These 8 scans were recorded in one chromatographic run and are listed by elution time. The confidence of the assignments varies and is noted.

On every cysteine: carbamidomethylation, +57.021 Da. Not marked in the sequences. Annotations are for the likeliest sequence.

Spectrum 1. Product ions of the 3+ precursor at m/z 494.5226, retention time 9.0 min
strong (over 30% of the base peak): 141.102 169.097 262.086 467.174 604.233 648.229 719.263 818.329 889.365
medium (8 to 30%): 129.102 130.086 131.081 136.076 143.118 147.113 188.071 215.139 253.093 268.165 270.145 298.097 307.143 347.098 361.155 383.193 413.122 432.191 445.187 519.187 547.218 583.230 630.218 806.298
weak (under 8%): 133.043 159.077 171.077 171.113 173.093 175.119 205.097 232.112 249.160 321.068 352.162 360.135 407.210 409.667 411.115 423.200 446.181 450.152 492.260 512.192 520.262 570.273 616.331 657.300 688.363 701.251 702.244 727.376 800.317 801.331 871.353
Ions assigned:
129.102	y1-18
130.086	y1-17
133.043	imm C(cam)
147.113	y1
262.086	b2
360.135	y6^2
361.155	b3
432.191	b4
519.187	y4
547.218	b5
630.218	y5-18
648.229	y5
701.251	y6-18
702.244	y6-17
719.263	y6
806.298	y7
Proposed peptide: TCVADESAEN(-nh3)CDK
Conf.: 0.70
Other contenders: none of these (confidence 0.30)

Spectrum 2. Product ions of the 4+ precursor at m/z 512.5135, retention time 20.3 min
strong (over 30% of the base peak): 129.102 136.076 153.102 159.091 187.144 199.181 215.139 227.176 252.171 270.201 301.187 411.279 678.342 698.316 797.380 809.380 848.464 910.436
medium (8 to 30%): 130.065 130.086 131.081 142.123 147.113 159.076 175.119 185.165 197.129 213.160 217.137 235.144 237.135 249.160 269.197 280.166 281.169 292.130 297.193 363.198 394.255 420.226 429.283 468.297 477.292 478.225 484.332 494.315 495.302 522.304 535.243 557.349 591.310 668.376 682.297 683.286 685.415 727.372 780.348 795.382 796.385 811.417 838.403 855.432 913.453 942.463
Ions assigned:
129.102	y1-18
130.086	y1-17
131.081	a2
136.076	imm Y
147.113	y1
159.076	b2
159.091	imm W
301.187	y3
429.283	y4
668.376	y6-17
848.464	y7
913.453	b16-18^2
942.463	b17-17^2
Proposed peptide: ASQGIRN(deam)DLGWYQQKPGK
Conf.: 0.75
Other contenders: ASQ(deam)GIRNDLGWYQQKPGK (confidence 0.15)

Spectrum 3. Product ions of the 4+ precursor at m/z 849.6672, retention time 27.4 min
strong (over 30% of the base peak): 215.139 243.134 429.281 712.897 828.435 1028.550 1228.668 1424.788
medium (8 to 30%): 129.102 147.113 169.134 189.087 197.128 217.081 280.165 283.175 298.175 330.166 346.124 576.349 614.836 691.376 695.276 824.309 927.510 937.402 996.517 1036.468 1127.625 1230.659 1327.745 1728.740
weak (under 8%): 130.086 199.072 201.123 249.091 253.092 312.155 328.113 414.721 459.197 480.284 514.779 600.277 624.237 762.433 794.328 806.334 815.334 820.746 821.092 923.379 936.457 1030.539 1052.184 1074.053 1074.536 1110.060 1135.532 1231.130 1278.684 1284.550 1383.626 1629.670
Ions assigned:
129.102	y1-18
130.086	y1-17
147.113	y1
169.134	internal VP-28
189.087	internal ES-28
197.128	internal VP
199.072	internal ES-18
201.123	internal VT
215.139	a2
217.081	internal ES
243.134	b2
249.091	internal TM(ox)
253.092	internal HD
280.165	y5-17^2
283.175	internal PGK
298.175	internal PVT
312.155	b3-18
328.113	internal ESE-18
330.166	b3
346.124	internal ESE
414.721	y7^2
429.281	y4
514.779	y9^2
576.349	y5
614.836	y11^2
691.376	y6
712.897	y13^2
762.433	y14^2
828.435	y7
927.510	y8
996.517	y19-18^2
1028.550	y9
1074.053	y20^2
1127.625	y10
1228.668	y11
1327.745	y12
1424.788	y13
Proposed peptide: LESEETM(ox)VLEAHDAQGDVPVTVTVHDFPGKK selected as M+1
Conf.: 0.80
Other contenders: LESEETM(ox)VLEAHDAQ(deam)GDVPVTVTVHDFPGKK (confidence 0.05)
Organism: Homo sapiens

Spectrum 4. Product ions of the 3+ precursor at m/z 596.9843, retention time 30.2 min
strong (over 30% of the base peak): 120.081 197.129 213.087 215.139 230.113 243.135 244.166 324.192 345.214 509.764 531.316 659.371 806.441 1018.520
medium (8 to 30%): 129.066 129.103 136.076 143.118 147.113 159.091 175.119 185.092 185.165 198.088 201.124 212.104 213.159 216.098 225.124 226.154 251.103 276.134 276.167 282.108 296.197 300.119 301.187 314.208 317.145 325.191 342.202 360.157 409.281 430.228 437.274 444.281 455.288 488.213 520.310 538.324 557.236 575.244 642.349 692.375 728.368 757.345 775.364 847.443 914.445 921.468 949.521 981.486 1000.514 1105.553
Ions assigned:
120.081	imm F
129.103	y1-18
147.113	y1
185.092	internal SP
185.165	internal IV-28
198.088	internal QS-18
201.124	internal VT
212.104	internal TQ-18
213.087	internal PD
213.159	internal IV
215.139	a2
216.098	internal QS
225.124	b2-18
226.154	y2-18
230.113	internal TQ
243.135	b2
244.166	y2
276.134	internal FQ
282.108	internal SPD-18
300.119	internal SPD
314.208	a3
317.145	internal TQS
324.192	b3-18
342.202	b3
345.214	y3
360.157	internal PDF
430.228	internal LTQS
437.274	b4-18
444.281	y4
455.288	b4
488.213	internal PDFQ
509.764	y9^2
531.316	y5
538.324	b5-18
575.244	internal PDFQS
642.349	y6-17
659.371	y6
806.441	y7
921.468	y8
1000.514	y9-18
1018.520	y9
1105.553	y10
Proposed peptide: EIVLTQSPDFQSVTPK
Conf.: 0.99
Formula: C80H129N19O27
Explained intensity: 79%
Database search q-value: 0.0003
Termini: one end was not made by the enzyme

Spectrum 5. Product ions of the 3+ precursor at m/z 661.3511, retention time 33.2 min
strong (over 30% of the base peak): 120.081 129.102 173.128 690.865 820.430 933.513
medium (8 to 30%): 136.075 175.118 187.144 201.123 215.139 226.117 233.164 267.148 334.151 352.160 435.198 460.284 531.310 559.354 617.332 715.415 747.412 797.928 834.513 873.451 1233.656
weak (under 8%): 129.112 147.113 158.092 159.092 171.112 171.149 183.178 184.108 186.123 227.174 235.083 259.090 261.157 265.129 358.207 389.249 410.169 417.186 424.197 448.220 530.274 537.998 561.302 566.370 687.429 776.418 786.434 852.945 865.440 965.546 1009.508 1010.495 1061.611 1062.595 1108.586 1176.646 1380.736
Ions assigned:
120.081	imm F
129.112	imm R
158.092	y1-17
175.118	y1
186.123	y3-18^2
267.148	b3-18
389.249	y3
460.284	y4
559.354	y5
617.332	y10^2
820.430	y7
852.945	b15^2
1233.656	y10
Proposed peptide: QVGFIDSEKRM(ox)NVALTR selected as M+2
Conf.: 0.75
Other contenders: none of these (confidence 0.25)

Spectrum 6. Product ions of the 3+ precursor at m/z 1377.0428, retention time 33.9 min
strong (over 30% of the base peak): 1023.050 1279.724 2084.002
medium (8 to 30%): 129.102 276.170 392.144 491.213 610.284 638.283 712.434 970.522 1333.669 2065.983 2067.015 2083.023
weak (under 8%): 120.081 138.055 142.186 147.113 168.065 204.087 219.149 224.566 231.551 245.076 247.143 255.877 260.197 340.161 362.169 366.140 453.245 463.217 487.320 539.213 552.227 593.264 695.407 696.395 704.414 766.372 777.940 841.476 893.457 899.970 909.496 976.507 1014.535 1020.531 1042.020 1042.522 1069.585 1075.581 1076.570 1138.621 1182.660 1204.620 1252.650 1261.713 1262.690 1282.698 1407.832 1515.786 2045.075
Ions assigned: nothing assigned
Proposed peptide: none found

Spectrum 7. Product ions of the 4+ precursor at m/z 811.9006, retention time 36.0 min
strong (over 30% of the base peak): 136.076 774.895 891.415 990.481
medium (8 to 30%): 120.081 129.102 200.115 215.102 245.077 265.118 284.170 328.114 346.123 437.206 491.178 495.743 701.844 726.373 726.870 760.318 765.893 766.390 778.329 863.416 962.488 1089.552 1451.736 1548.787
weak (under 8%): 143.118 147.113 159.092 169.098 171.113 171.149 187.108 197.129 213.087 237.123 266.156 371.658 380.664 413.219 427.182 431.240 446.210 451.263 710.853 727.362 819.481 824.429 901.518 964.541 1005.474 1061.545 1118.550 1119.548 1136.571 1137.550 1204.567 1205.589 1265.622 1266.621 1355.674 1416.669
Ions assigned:
120.081	imm F
129.102	y1-18
136.076	imm Y
147.113	y1
169.098	internal PA
187.108	internal VD-28
197.129	internal VP
200.115	b1
215.102	internal VD
237.123	internal TY-28
245.077	internal DE
265.118	internal TY
284.170	y2
328.114	internal DET-18
346.123	internal DET
380.664	b6-18^2
413.219	internal PPAF
431.240	y3
437.206	b7-18^2
446.210	b7^2
495.743	b8^2
726.373	y12^2
726.870	y12^2+i
760.318	b6-18
765.893	y13-18^2
766.390	y13-17^2
774.895	y13^2
778.329	b6
819.481	y6
824.429	y14^2
863.416	a7
891.415	b7
962.488	a8
990.481	b8
1089.552	b9
1118.550	y9-18
1119.548	y9-17
1136.571	y9
1204.567	b10
1265.622	y10-18
1266.621	y10-17
1416.669	b12-18
1451.736	y12
1548.787	y13
Proposed peptide: (carb)-RPCFSSLVVDETYVPPAFSDDKFIFHK
Conf.: 0.65
Other contenders: none of these (confidence 0.35)

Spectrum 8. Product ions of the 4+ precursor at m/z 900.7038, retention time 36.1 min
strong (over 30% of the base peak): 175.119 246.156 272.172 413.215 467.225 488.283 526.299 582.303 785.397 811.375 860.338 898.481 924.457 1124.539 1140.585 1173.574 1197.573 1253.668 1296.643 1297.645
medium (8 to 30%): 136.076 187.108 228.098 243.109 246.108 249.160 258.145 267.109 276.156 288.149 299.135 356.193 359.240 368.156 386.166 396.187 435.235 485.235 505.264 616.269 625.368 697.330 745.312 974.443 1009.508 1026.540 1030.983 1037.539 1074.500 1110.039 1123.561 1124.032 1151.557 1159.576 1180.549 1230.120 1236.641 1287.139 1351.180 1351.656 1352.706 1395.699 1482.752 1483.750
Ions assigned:
187.108	y3^2
258.145	y2-18
276.156	y2
745.312	b7-18
924.457	y15^2
1123.561	y10-17
1140.585	y10
Proposed peptide: ESATITCLVTGFSPADVFVQWM(ox)QRGEPLSPEK selected as M+3
Conf.: 0.25
Other contenders: ESATITCLVTGFSPADVFVQW(ox)MQRGEPLSPEK selected as M+3 (confidence 0.10); none of these (confidence 0.65)

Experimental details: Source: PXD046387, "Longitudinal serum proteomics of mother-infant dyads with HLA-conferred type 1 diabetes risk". Species of origin: Homo sapiens. Experimental condition: material: cord blood serum; clinical group: HLA-conferred type 1 diabetes risk; time: birth. Proteins were digested with trypsin. The fragmentation method was HCD, and the measurements were made on Q Exactive HF.